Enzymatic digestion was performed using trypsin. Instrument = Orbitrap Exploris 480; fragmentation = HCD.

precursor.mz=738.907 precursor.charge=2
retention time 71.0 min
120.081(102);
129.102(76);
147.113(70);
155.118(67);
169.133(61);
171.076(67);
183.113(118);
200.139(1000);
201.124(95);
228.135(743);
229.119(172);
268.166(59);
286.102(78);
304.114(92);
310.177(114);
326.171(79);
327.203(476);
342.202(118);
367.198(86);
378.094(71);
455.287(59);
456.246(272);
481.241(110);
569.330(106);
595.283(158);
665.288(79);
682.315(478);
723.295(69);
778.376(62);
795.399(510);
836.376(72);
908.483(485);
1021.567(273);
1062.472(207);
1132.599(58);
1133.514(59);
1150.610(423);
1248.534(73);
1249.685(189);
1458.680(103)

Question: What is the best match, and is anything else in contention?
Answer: NLVEIILSNNGYK
How sure: 99%

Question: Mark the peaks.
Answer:
147.113,y1
310.177,y2
367.198,y3
481.241,y4
595.283,y5
682.315,y6
795.399,y7
908.483,y8
1021.567,y9
1150.610,y10
1249.685,y11
228.135,b2
327.203,b3
456.246,b4
569.330,b5
129.102,y1-18
665.288,y6-17
778.376,y7-17
1132.599,y10-18
200.139,a2
183.113,internal LS-18
201.124,internal LS
229.119,internal VE
342.202,internal LVE
455.287,internal LVEI